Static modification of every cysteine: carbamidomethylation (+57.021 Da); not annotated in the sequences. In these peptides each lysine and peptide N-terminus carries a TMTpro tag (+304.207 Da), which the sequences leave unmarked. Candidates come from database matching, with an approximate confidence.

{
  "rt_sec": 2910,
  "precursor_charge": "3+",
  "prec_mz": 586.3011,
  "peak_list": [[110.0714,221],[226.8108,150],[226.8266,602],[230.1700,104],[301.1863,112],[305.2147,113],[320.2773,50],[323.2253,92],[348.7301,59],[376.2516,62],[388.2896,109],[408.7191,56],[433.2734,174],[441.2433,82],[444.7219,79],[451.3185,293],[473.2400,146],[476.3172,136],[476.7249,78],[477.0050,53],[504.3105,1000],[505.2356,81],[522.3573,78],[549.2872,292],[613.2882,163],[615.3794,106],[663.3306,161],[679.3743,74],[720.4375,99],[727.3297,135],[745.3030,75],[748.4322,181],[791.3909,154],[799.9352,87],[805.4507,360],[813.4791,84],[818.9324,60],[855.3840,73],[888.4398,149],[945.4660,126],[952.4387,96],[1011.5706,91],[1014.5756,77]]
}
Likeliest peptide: AGAPFGPGANPM[Oxidation]HGR
Certainty: 99%
Chemical formula: C70[13C]7H118N22[15N]2O21S; Monoisotopic mass: 1755.8800 Da; Intensity explained: 61%; Backbone bonds with an ion: 8 of 14; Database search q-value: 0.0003; Measured neutral mass: 1755.881 Da; Order not fixed by the main ion series: P4-F5, G8-A9, P11-R15
Peak labels: 613.29 is y(5), 727.33 is y(6), 855.38 is y(8), 952.44 is y(9), 476.72 is y(9)(2+), 505.24 is y(10)(2+), 376.25 is b(1), 433.27 is b(2), 504.31 is b(3), 748.43 is b(5), 805.45 is b(6), 549.29 is y(5)-64, 663.33 is y(6)-64, 791.39 is y(8)-64, 888.44 is y(9)-64, 945.47 is y(10)-64, 473.24 is y(10)-64(2+), 476.32 is a(3), 720.44 is a(5), 110.07 is immonium H, 305.21 is tag ion

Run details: The proteins had been digested by trypsin. Acquired on Orbitrap Fusion Lumos.